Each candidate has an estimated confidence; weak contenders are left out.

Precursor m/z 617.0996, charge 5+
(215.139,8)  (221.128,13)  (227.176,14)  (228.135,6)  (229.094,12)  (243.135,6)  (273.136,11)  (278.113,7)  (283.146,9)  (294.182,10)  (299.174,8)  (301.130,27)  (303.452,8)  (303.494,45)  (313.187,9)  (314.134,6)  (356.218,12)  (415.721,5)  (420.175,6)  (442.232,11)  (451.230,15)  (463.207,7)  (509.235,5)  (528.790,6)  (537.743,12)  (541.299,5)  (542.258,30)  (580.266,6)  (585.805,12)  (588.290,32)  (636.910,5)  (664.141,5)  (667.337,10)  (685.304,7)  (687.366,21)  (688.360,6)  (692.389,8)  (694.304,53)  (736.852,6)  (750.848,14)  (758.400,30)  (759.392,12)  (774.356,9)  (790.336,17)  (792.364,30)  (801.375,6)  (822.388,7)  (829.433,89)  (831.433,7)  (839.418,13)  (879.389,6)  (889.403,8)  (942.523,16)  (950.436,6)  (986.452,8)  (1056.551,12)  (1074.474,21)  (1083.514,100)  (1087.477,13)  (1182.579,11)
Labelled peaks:
m/z 215.139: int(IT)
m/z 228.135: int(NI)
m/z 229.094: int(NN)
m/z 243.135: int(IE)
m/z 273.136: a2
m/z 278.113: int(YN)
m/z 299.174: int(NIA)
m/z 301.130: b2
m/z 314.134: int(DPT)
m/z 420.175: b3-H2O
m/z 451.230: y3
m/z 463.207: b12+++
m/z 509.235: b4
m/z 528.790: y9++
m/z 537.743: b9++
m/z 580.266: b5
m/z 585.805: y10++
m/z 588.290: y4
m/z 667.337: y11++
m/z 685.304: b12-H2O++
m/z 687.366: y5
m/z 694.304: b12++
m/z 750.848: b13++
m/z 758.400: y6
m/z 792.364: b14-H2O++
m/z 801.375: b14++
m/z 822.388: b7
m/z 829.433: y7
m/z 839.418: y14-NH3++
m/z 942.523: y8
m/z 1056.551: y9
m/z 1074.474: b9
Proposed peptide: HYHAAIEHDPTDITFYNNIAAVHFER [0.99]
Error: +2.8 ppm
Matched intensity: 57%
Protein: Stress-induced-phosphoprotein 1 (Stip1, Q9VPN5)
Protein's organism: Drosophila melanogaster
Neutral mass: 3080.462 Da
Residues the ladder does not order: H1-Y2, H3-A4, I6-E7, H8-D9, P10-D12, F24-R26
Another precursor seems to contribute: LLEIAQVPPEHVDDFK, 3+, precursor 617.33. Ions: b2 227.176, y2 294.182, b3 356.218, y7 889.403, y9 1083.514, y10 1182.579

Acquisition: Species sampled: Drosophila melanogaster. Sample details: material: cultured cells; medium: Schneider's Drosophila medium; time: 48 h. Proteins were proteolysed with trypsin. Fragment spectra were generated by HCD and measured on Q Exactive HF.